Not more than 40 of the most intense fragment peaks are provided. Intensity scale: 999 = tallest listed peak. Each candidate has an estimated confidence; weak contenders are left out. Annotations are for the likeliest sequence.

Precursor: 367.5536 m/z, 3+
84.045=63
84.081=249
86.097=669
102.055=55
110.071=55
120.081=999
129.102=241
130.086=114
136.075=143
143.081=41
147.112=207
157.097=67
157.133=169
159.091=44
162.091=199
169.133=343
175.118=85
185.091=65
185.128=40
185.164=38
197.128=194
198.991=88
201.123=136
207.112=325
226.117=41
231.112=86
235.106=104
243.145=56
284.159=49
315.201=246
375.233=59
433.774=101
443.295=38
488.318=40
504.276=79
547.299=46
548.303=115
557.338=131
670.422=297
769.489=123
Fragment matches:
y1 +K	147.11
y3 +PA	315.20
y4 +K	443.30
y5 +N	557.34
y6 +I	670.42
y7 +V	769.49
y8++ +P	433.77
b2 +FS	235.11
y1-H2O	129.10
y1-NH3	130.09
y2-NH3	201.12
a2	207.11
int SP-CO	157.10
int PV-CO	169.13
int SP	185.09
int PV	197.13
int NK	243.15
int SPV	284.16
immonium K-NH3	84.08
immonium L/I	86.10
immonium F	120.08
Matches:
  FSPVINKPAK 0.99
Modified residues: none
Calculated monoisotopic mass: 1099.6390 Da
Error: -0.0 ppm
Share of listed intensity explained: 76%
Source protein: Ribosome maturation protein SDO1 (SDO1, Q07953)
Organism: Saccharomyces cerevisiae
Measured neutral mass: 1099.639 Da
Residues whose order the peaks leave open: F1-S2, P8-A9

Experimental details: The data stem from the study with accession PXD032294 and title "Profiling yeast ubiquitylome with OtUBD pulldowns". The sample was taken from Saccharomyces cerevisiae. Experimental condition: material: whole cell lysate, affinity pulldown eluate; medium: YPD; time: mid-exponential phase. Digestion of the proteins employed trypsin. The mass spectrometer was Q Exactive.